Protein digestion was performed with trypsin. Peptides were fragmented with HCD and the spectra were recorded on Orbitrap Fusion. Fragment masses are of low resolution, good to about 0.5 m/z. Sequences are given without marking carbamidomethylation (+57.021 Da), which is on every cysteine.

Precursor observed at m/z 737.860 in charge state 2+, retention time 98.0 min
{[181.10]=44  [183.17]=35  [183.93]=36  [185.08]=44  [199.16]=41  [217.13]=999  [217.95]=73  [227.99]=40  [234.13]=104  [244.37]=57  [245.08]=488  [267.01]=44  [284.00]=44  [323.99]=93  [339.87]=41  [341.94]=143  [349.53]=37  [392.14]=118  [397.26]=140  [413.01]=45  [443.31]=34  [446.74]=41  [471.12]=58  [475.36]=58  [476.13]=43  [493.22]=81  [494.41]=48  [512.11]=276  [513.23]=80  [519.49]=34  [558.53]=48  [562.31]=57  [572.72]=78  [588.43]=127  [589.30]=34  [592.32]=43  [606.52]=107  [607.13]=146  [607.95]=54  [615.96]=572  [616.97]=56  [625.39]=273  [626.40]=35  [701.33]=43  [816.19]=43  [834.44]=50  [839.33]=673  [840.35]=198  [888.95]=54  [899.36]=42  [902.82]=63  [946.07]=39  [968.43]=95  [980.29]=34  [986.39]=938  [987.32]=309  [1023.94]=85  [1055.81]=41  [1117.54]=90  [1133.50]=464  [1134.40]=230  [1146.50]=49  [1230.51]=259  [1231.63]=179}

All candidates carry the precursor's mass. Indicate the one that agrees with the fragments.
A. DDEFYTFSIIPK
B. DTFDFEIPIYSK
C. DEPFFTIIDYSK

C fits best.

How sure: 0.99
Ion assignments:
m/z 217.13: a2
m/z 234.13: y2
m/z 245.08: b2
m/z 323.99: b3-H2O
m/z 341.94: b3
m/z 397.26: y3
m/z 471.12: b4-H2O
m/z 512.11: y4
m/z 513.23: y4 13C
m/z 615.96: y10^2+
m/z 625.39: y5
m/z 626.40: y5 13C
m/z 839.33: y7
m/z 840.35: y7 13C
m/z 968.43: y8-H2O
m/z 986.39: y8
m/z 987.32: y8 13C
m/z 1133.50: y9
m/z 1134.40: y9 13C
m/z 1230.51: y10
m/z 1231.63: y10 13C